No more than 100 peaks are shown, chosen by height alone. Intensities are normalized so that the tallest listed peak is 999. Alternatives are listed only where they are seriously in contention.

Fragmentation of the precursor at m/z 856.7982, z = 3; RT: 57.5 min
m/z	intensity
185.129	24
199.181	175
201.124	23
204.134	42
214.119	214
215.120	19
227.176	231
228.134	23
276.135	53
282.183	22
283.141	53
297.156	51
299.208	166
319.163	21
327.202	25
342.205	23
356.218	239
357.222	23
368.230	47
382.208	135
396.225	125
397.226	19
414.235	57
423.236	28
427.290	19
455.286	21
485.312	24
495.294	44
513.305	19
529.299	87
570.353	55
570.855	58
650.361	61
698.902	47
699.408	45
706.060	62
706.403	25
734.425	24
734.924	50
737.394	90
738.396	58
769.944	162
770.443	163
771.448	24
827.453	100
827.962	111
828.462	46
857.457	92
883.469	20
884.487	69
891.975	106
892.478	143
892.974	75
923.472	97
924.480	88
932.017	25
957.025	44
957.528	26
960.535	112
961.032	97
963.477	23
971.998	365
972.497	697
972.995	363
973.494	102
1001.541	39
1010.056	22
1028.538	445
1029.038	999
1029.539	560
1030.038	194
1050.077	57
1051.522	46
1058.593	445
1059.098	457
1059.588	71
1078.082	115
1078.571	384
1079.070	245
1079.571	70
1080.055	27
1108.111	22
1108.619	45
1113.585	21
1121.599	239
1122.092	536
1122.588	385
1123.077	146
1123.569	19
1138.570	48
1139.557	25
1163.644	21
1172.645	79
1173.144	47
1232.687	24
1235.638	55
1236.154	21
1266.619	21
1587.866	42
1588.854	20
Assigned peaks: 570.35 (y11++), 698.90 (y14++), 734.43 (y15++), 769.94 (y16++), 827.45 (y17++), 891.98 (y18++), 1028.54 (y20++), 1078.08 (y21++), 1121.60 (y22++), 214.12 (b3), 327.20 (b4), 414.24 (b5), 513.31 (b6), 883.47 (y18-NH3++), 396.23 (b5-H2O), 495.29 (b6-H2O), 1139.56 (b24-NH3++), 299.21 (a4), 485.31 (a6), 228.13 (GGL internal), 215.12 (b3 isotope), 397.23 (b5-H2O isotope), 570.86 (y11++ isotope), 699.41 (y14++ isotope), 770.44 (y16++ isotope), 827.96 (y17++ isotope), 828.46 (y17++ 2nd isotope), 892.48 (y18++ isotope), 892.97 (y18++ 2nd isotope), 1029.04 (y20++ isotope), 1029.54 (y20++ 2nd isotope), 1030.04 (y20++ 3rd isotope), 1122.09 (y22++ isotope), 1122.59 (y22++ 2nd isotope)
Rank 1: VGGLSVVC[Propionamide]EDAAAADRVLGQLAGAVR
Match confidence: 40%
Other candidates: another sequence or form 60%

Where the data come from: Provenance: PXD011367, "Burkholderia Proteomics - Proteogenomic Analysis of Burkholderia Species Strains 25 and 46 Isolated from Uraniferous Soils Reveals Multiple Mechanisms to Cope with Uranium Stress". Organism of origin: Burkholderia sp. H5.7(2011). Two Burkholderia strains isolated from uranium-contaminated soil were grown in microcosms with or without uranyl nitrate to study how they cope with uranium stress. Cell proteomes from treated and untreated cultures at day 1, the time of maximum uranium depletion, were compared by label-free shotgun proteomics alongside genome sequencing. Recorded for this sample: strain: SRS-46; genome: SAMN08567954; material: cells; treatment: untreated (no uranium); dose: 0 µM uranium; time: 1 day; medium: 4 M medium with 0.04% yeast extract. Protease used: trypsin. Measurements were performed with Q Exactive as the instrument.